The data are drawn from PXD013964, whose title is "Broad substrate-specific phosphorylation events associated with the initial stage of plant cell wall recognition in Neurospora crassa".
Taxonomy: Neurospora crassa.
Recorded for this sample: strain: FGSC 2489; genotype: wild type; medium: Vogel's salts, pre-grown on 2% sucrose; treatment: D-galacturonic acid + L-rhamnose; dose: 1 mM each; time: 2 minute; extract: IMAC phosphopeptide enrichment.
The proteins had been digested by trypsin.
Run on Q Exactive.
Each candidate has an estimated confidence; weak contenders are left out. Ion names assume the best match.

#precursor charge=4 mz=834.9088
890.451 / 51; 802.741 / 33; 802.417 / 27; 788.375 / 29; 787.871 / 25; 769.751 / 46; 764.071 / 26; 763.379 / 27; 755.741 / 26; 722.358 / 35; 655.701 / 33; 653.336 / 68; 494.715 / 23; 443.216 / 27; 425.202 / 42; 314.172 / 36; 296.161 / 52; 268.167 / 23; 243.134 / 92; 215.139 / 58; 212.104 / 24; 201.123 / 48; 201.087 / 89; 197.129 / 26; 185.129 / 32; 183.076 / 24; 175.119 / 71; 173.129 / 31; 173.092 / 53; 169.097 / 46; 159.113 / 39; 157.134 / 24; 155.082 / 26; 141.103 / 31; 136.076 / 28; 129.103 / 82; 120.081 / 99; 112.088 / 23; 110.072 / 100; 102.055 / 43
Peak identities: a1 = 102.055 | imm. H = 110.072 | imm. F = 120.081 | y1-H2O = 129.103 | int(PA-CO) = 141.103 | int(PG) = 155.082 | int(AL-CO) = 157.134 | int(PA) = 169.097 | a2 = 173.092 | int(SI-CO) = 173.129 | b2-H2O = 183.076 | int(AL) = 185.129 | int(IT-H2O) = 197.129 | b2 = 201.087 | int(SI) = 201.123 | int(PN) = 212.104 | int(IT) = 215.139 | int(LE) = 243.134 | b3-H2O = 296.161 | b3 = 314.172 | b4-H2O = 425.202 | b4 = 443.216 | y10++ = 494.715 | y7 = 653.336 | y8-H3PO4 = 722.358 | y10-H3PO4 = 890.451
What it could be:
1) EALEIADASALLLHPNQFSITNPAS(+79.97)PGGTHGK (60%)